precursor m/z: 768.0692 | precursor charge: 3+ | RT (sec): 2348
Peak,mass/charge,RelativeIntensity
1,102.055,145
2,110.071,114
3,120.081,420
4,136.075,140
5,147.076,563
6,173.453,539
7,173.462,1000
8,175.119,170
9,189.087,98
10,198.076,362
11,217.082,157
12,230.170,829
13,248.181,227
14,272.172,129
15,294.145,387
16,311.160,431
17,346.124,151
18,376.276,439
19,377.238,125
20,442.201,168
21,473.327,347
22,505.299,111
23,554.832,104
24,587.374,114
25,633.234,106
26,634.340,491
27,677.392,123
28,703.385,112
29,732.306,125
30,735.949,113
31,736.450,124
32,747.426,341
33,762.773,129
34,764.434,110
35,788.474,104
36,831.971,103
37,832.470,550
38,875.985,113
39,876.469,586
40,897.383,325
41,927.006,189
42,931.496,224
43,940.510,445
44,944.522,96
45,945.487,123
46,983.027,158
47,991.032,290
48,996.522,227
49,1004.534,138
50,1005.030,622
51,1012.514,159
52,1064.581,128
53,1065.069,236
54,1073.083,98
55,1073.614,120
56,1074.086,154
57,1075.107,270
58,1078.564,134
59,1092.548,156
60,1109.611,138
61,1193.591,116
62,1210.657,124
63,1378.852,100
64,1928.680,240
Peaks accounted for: 147.076 y1, 294.145 y2, 996.522 y6, 1109.611 y7, 1210.657 y8, 377.238 b1, 505.299 b2, 634.340 b3, 747.426 b4, 876.469 b5, 1092.548 b7, 1193.591 b8, 832.470 b10++, 875.985 b11++, 940.510 b12++, 1005.030 b13++, 1078.564 b14++, 945.487 b6-H2O, 931.496 b12-H2O++, 346.124 int ESE, 703.385 int K[+229.1629]SEE, 102.055 immonium E, 120.081 immonium F, 230.170 tag ion
ID: [+229.1629]-FQELESETLK[+229.1629]SEEFQ
Assignment confidence: very strong
Chemical formula: C97[13C]8H162N20[15N]2O35
Theoretical neutral mass: 2301.1782 Da
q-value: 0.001

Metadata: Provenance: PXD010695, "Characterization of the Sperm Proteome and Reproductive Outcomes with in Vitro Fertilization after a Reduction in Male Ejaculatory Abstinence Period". The sample analysed here came from Homo sapiens. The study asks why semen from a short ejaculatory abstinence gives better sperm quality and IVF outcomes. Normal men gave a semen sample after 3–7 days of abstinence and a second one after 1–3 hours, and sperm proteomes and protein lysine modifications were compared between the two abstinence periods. Sample details: material: sperm from semen; clinical group: normal. The digest was prepared with trypsin. Run on Orbitrap Fusion, fragmented with HCD.